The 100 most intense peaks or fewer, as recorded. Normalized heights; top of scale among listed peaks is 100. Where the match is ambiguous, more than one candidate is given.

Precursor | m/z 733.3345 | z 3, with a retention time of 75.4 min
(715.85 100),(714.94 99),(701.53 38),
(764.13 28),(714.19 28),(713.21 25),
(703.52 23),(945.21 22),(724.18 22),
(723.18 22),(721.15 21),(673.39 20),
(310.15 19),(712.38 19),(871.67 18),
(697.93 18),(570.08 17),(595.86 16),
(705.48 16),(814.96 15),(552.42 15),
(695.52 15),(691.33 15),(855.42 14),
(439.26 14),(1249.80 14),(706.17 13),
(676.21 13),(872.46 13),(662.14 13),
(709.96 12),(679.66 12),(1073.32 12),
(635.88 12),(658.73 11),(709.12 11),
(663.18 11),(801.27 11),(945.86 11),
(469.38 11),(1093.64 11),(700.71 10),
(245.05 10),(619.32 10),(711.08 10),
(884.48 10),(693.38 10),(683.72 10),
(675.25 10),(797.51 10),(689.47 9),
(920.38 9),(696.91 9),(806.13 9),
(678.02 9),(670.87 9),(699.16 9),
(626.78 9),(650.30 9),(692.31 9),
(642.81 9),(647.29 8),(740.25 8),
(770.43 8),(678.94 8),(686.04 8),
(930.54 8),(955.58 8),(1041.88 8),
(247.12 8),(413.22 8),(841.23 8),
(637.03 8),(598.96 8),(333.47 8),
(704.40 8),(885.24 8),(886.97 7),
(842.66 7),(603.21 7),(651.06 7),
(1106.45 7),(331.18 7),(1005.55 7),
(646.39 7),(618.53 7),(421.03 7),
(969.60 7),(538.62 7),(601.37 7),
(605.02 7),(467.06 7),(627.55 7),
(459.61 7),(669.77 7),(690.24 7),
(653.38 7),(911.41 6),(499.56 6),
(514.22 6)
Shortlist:
- EM(+15.99)DPVTQLYTM(+31.99)TSTLEYK	30%
- EMDP(+15.99)VTQLYTM(+31.99)TSTLEYK	5%
Same sequence; the site is what is uncertain.
Measured neutral mass: 2196.982 Da
Annotation, taking the likeliest candidate: 310.15 -> y2 | 439.26 -> y3 | 552.42 -> y4 | 653.38 -> y5 | 689.47 -> b6 | 691.33 -> y11++ | 740.25 -> y6 | 806.13 -> y13++ | 855.42 -> y14++ | 930.54 -> b8 | 945.21 -> b16++ | 1093.64 -> b9

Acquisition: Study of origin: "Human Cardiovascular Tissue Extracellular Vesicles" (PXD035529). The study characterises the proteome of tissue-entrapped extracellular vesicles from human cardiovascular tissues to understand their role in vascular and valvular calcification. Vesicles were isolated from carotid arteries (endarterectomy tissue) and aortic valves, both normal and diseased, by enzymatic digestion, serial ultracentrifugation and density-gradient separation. Recorded for this sample: organism: Homo sapiens; material: carotid artery tissue extracellular vesicles. The proteins underwent trypsin digestion. Fragmentation by CID; spectra measured on Orbitrap Fusion Lumos. Expect fragment mass errors of up to 0.5 m/z.